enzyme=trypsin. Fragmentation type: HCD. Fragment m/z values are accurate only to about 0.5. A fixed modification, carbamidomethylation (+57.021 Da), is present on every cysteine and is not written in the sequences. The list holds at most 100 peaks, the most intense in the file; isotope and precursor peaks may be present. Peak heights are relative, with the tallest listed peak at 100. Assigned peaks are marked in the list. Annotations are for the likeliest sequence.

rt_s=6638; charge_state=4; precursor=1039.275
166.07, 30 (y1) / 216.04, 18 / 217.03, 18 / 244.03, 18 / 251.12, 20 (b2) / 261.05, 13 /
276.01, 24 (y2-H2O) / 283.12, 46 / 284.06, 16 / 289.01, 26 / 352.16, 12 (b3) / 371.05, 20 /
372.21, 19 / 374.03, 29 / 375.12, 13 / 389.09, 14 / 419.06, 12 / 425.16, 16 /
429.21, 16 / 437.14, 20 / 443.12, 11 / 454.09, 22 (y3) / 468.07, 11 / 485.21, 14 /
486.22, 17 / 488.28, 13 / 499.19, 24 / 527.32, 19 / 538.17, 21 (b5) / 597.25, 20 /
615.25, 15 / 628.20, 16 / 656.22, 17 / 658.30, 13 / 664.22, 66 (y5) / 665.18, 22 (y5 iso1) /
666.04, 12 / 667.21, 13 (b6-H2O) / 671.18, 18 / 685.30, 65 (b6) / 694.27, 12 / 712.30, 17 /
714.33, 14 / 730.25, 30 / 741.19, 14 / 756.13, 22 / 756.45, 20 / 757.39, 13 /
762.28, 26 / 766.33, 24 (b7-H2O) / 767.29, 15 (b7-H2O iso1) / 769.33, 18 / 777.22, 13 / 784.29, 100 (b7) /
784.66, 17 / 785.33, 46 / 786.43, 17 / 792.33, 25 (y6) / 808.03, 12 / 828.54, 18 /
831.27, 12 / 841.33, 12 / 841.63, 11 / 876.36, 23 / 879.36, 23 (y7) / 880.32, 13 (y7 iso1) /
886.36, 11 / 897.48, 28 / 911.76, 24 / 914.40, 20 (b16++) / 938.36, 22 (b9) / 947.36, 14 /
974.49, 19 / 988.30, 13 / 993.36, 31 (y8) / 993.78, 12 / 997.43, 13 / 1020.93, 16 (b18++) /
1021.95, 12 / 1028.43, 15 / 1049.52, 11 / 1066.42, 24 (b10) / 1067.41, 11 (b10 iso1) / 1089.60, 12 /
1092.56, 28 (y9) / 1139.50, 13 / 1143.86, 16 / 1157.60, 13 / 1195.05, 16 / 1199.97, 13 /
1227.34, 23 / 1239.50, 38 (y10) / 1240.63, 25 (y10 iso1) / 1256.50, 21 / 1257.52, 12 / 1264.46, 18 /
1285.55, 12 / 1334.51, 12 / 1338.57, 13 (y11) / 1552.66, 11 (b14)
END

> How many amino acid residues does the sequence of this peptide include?
Length: 35 residues.

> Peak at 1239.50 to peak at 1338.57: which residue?
The match is valine (V): gap 99.07, residue mass 99.07.

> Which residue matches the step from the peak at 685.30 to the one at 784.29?
Observed 98.99, residue mass 99.07, matched to valine (V).

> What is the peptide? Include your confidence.
LHTDAFVPGQPFELQFLVLENEYQVFVNSKPICQF
Confidence: 0.99